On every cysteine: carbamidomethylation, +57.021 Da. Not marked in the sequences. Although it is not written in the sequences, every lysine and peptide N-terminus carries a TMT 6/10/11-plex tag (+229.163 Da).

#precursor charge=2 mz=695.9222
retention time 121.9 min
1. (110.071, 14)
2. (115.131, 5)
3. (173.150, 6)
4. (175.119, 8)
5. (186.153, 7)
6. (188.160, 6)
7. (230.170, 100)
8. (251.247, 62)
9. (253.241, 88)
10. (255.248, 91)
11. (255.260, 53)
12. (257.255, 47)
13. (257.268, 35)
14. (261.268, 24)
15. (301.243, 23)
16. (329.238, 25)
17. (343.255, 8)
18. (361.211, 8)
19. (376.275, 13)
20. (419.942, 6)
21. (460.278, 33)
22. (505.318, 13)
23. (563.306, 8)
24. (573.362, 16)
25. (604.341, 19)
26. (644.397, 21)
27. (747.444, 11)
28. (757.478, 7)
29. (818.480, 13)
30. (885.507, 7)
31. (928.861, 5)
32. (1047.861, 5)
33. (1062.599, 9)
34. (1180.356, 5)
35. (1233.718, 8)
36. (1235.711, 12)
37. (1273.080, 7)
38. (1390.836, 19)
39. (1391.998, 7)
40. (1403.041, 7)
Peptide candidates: {"VMIALEEK": "secure, 99%"}
Calculated mass: 1389.8307 Da
Backbone bonds with an ion: 7 of 7
What each peak is: 376.275 = y1, 505.318 = y2, 747.444 = y4, 818.480 = y5, 1062.599 = y7, 329.238 = b1, 460.278 = b2, 573.362 = b3, 644.397 = b4, 757.478 = b5, 301.243 = a1, 1390.836 = p, 230.170 = intact tag

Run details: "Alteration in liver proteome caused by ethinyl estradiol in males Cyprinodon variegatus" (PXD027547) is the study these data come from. The biological source of the sample is Cyprinodon variegatus. The sample: run type: fraction series; material: liver; sex: male; TMT mix: 5 ethinyl estradiol 100 ng/L pools and 5 solvent control (DMSO) pools; time: 7 days exposure. Digested with trypsin. The data come from LTQ Orbitrap Elite.